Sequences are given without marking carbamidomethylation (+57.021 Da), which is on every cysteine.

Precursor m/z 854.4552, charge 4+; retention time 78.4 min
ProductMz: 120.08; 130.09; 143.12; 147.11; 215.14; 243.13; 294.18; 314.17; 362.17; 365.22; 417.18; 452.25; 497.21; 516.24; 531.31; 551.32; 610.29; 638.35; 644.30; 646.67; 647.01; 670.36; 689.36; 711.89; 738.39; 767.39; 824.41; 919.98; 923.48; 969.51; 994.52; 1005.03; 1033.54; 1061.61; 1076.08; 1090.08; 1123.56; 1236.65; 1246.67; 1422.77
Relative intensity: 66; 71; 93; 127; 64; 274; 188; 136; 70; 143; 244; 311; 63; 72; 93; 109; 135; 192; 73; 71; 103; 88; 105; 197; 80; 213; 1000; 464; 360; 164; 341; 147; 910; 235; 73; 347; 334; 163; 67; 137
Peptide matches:
#1 SGTHNIKPLLPYTPGFDVAGIIEAVGESVSAFK	secure
Theoretical neutral mass: 3413.7871 Da
Precursor mass error: +1.3 ppm
Share of listed intensity explained: 97%
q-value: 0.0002
Source protein: Zeta-crystallin (CRYZ, O97764)
Position in protein: 56-88
Peak assignments: 147.11 y1+, 294.18 y2+, 365.22 y3+, 452.25 y4+, 551.32 y5+, 638.35 y6+, 767.39 y7+, 824.41 y8+, 923.48 y9+, 994.52 y10+, 1123.56 y11+, 1236.65 y12+, 497.21 b5+, 610.29 b6+, 738.39 b7+, 1061.61 b10+, 531.31 b10++, 1422.77 b13+, 711.89 b13++, 919.98 b17++, 969.51 b18++, 646.67 b18+++, 1005.03 b19++, 670.36 b19+++, 1033.54 b20++, 689.36 b20+++, 1090.08 b21++, 1246.67 b24++, 130.09 y1-NH3+, 215.14 internal IE-CO, 243.13 internal IE, 314.17 internal IEA, 362.17 internal PYT, 417.18 internal PGFD, 516.24 internal PYTPG, 120.08 imm. F, 647.01 b18+++ isotope

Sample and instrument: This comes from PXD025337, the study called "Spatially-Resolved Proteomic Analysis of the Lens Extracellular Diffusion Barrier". The sample was taken from Bos taurus. Recorded for this sample: material: lens cortex (laser capture microdissected). The proteins underwent trypsin digestion. Precursors were fragmented using HCD; instrument: Q Exactive Plus.